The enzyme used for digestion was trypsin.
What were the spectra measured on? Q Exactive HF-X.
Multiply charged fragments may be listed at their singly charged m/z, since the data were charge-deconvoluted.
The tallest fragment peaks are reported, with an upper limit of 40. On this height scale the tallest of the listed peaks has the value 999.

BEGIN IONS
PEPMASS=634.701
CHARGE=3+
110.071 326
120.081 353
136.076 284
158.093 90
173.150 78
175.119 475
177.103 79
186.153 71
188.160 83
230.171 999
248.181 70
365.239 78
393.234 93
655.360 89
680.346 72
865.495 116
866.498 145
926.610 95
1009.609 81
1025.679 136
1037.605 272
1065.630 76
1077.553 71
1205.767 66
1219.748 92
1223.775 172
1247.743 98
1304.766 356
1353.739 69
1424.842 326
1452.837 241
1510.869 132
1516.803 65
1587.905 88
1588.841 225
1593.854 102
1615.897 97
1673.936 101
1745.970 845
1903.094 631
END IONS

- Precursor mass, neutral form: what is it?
  (m/z − 1.00728) × 3 = 1901.081 Da.

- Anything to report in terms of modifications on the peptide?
  Yes, the following: a TMT 6/10/11-plex tag on the N-terminus and a TMT 6/10/11-plex tag on K5.

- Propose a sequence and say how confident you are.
  1) (tmt)-YGTEK(tmt)PLGFYIR [99%]

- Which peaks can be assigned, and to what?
  * 120.081 = immonium F
* 136.076 = immonium Y
* 158.093 = y1-NH3
* 175.119 = y1
* 230.171 = tag ion
* 365.239 = a1
* 393.234 = b1
* 655.360 = y5
* 680.346 = b4
* 865.495 = y7
* 1009.609 = a5
* 1037.605 = b5
* 1219.748 = a7
* 1247.743 = b7
* 1304.766 = b8
* 1452.837 = y10

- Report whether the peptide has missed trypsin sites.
  None.

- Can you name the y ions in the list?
  y1, y5, y7 and y10.

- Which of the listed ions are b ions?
  b1, b4, b5, b7 and b8.

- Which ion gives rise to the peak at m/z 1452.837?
  The peak at m/z 1452.837 is y10: the last 10 residues (TEKPLGFYIR), charge 1+.